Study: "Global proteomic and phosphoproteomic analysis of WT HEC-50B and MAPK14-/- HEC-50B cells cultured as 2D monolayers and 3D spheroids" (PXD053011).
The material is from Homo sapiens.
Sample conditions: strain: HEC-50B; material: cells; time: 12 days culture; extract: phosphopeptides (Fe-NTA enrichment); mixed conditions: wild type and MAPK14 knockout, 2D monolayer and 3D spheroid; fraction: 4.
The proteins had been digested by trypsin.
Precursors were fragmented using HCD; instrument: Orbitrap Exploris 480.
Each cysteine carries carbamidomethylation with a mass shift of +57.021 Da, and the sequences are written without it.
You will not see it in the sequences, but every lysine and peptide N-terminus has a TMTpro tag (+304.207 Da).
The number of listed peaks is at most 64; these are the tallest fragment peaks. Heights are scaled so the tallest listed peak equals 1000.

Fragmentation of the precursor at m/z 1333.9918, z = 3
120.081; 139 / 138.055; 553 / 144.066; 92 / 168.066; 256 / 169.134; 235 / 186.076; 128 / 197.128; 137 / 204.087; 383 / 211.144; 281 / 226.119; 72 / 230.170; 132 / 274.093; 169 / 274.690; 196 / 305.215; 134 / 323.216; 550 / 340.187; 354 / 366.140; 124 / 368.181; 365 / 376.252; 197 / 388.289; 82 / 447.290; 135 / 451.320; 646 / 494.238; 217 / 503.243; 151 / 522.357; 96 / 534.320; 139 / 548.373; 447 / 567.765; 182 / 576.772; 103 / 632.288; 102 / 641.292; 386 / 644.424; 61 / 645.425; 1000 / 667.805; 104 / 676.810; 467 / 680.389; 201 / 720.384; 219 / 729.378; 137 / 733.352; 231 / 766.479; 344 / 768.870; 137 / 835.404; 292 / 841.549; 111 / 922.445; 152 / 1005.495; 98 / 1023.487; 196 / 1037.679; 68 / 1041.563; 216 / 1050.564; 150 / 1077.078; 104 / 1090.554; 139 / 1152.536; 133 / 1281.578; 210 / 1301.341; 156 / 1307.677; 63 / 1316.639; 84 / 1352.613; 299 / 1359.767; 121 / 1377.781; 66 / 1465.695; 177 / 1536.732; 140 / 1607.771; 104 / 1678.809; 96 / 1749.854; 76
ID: AASGEDSTEEALAAAAAPWEGGPVPGVDRS(ph)PFAK (confident)
Modified residues: phosphorylation on S30
Chemical formula: C160[13C]14H270N41[15N]4O60P
Error: -0.3 ppm
Intensity explained: 37%
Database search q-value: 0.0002
Species: Homo sapiens
Measured neutral mass: 3998.954 Da
Ions assigned:
451.32 → y_1+
766.48 → y_4+
1352.61 → b_11+
835.40 → b_6+
720.38 → b_5+
1041.56 → y_17-H3PO4++
1281.58 → b_10+
680.39 → y_10-H3PO4++
376.25 → b_1+
1023.49 → b_8+
1465.70 → b_12+
1301.34 → precursor-H3PO4+++
922.45 → b_7+
1536.73 → b_13+
120.08 → imm(F)
534.32 → b_3+
1090.55 → y_17++
729.38 → y_10++
447.29 → b_2+
305.22 → whole tag
1152.54 → b_9+
1359.77 → y_10-H3PO4+
1077.08 → y_18-H3PO4++
1607.77 → b_14+
522.36 → y_2+
1678.81 → b_15+
1749.85 → b_16+